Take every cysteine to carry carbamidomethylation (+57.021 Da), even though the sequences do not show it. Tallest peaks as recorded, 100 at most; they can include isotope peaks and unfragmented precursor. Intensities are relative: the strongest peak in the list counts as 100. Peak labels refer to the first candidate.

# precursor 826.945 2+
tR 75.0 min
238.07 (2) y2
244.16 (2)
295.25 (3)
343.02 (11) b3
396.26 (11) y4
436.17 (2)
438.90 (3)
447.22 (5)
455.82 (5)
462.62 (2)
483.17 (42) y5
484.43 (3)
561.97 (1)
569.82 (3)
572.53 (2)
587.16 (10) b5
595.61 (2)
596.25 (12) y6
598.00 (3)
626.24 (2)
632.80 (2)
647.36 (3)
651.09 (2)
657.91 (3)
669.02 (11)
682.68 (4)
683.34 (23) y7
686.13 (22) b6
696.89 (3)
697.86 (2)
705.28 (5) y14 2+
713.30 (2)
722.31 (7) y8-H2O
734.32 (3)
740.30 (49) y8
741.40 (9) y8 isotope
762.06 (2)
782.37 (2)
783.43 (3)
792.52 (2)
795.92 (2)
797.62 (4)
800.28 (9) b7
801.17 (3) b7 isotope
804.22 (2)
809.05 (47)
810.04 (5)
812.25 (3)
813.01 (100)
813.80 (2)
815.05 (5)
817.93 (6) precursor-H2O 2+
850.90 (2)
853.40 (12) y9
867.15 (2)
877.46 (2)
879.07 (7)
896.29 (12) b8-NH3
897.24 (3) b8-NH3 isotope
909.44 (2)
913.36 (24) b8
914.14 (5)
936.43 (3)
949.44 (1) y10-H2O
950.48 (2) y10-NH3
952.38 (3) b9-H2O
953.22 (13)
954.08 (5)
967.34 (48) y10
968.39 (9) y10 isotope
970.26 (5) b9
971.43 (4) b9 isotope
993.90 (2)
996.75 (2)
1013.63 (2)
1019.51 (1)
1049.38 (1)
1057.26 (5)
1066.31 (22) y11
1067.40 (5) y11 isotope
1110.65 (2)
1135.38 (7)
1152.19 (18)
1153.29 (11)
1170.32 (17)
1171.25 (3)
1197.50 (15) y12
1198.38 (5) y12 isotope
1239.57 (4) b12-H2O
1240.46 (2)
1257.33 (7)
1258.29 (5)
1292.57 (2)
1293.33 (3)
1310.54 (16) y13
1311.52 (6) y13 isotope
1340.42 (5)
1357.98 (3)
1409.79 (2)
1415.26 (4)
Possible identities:
- NEVLMVNIGSLSTGGR[Label:13C(6)]: near certain
Molecular formula: C62[13C]6H119N21O24S
Monoisotopic mass: 1651.8659 Da
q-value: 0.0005
Observed mass: 1651.875 Da
Order not fixed by the main ion series: N1-E2, T13-G14, G15-R16

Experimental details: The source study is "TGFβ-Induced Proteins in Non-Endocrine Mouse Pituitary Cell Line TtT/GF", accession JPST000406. Sample organism: Mus musculus. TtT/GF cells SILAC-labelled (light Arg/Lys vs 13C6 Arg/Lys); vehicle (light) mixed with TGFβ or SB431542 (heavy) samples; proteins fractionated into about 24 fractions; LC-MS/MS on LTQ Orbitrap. The sample: strain: TtT/GF; material: cultured cells; silac mix: vehicle (light) and SB431542 TGFβ receptor I inhibitor (heavy); fraction: fraction 8. The sample was digested using trypsin. Acquisition instrument: LTQ Orbitrap. Low-resolution MS/MS; allow 0.5 m/z on fragment masses.